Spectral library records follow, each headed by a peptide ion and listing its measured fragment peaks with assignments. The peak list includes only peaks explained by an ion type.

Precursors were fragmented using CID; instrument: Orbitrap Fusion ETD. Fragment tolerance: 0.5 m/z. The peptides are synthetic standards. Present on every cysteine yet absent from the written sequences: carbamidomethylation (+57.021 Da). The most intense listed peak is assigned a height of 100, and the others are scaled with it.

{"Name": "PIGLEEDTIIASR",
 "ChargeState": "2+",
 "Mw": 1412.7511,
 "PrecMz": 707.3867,
 "peakList": [[1204.6,65,"y11 iso1"],[1203.6,77,"y11"],[1146.5,10,"y10"],[1081.6,11,"b10"],[1034.5,37,"y9 iso1"],[1033.5,64,"y9"],[905.5,27,"y8 iso1"],[904.5,47,"y8"],[776.4,12,"y7 iso1"],[775.4,25,"y7"],[754.3,13,"b7"],[698.6,100,"precursor-H2O²⁺"],[661.4,13,"y6 iso1"],[660.4,24,"y6"],[639.4,13,"b6"],[621.4,10,"b6-H2O"],[510.3,19,"b5"],[446.3,24,"y4"],[381.3,16,"b4"],[353.2,17,"a4"],[333.2,16,"y3"],[268.2,16,"b3"]]}
Chance of being right: 99%

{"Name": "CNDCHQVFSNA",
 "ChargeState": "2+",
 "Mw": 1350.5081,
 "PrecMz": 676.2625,
 "peakList": [[1148.4,12,"b9"],[1061.4,42,"b8"],[914.3,48,"b7"],[667.1,100,"precursor-H2O²⁺"],[438.2,25,"y4"],[390.2,14,"b3"],[291.1,10,"y3"]]}
Chance of being right: 99%

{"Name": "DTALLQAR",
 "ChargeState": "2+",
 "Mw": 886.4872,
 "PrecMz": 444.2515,
 "peakList": [[713.4,6,"b7"],[672.4,9,"y6 iso1"],[671.4,45,"y6"],[643.4,2,"b6 iso1"],[642.3,10,"b6"],[624.4,3,"b6-H2O"],[601.4,9,"y5 iso1"],[600.4,41,"y5"],[515.2,6,"b5 iso1"],[514.3,33,"b5"],[496.3,10,"b5-H2O"],[488.3,15,"y4 iso1"],[487.3,98,"y4"],[435.4,100,"precursor-H2O²⁺"],[402.1,6,"b4 iso1"],[401.2,56,"b4"],[383.2,8,"b4-H2O"],[375.3,6,"y3 iso1"],[374.2,53,"y3"],[373.3,10,"a4"],[288.0,22,"b3"],[270.1,26,"b3-H2O"],[246.1,17,"y2"],[217.1,15,"b2"],[199.1,7,"b2-H2O"],[189.1,9,"a2"],[175.1,5,"y1"]]}
Chance of being right: 99%

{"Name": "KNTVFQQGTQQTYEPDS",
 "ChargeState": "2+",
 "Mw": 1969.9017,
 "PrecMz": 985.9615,
 "peakList": [[1654.8,91,"b14 iso1"],[1653.8,100,"b14"],[1529.7,9,"y13 iso1"],[1528.6,15,"y13"],[1525.7,39,"b13 iso1"],[1524.8,41,"b13"],[1381.6,8,"y12"],[1362.7,18,"b12 iso1"],[1361.7,20,"b12"],[1261.7,11,"b11 iso1"],[1260.6,20,"b11"],[1253.6,8,"y11"],[1132.6,14,"b10"],[1125.5,10,"y10"],[1115.6,11,"b10-NH3"],[976.9,19,"precursor-H2O²⁺"],[967.6,19,"y8"],[951.5,8,"y8-NH3 iso1"],[950.5,12,"y8-NH3"],[847.5,9,"b7 iso1"],[846.4,20,"b7"],[840.4,10,"y7 iso1"],[839.4,20,"y7"],[827.7,44,"b14²⁺"],[711.3,13,"y6"],[447.3,13,"y4"],[318.2,41,"y3"]]}
Chance of being right: 99%

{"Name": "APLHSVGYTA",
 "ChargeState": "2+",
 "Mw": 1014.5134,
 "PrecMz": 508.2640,
 "peakList": [[847.4,2,"y8"],[826.4,13,"b8 iso1"],[825.4,64,"b8"],[807.4,2,"b8-H2O"],[662.3,4,"b7"],[606.3,2,"b6 iso1"],[605.3,11,"b6"],[597.3,3,"y6"],[587.4,4,"b6-H2O"],[499.2,100,"precursor-H2O²⁺"],[472.7,11,"y9²⁺"],[463.8,73,"b9²⁺ or y9-H2O²⁺"],[419.3,12,"b4"],[411.3,2,"y4"],[394.0,2,"y4-H2O iso1"],[393.2,9,"y4-H2O"],[354.1,3,"y3"],[191.1,20,"y2"],[173.1,2,"y2-H2O"]]}
Chance of being right: 99%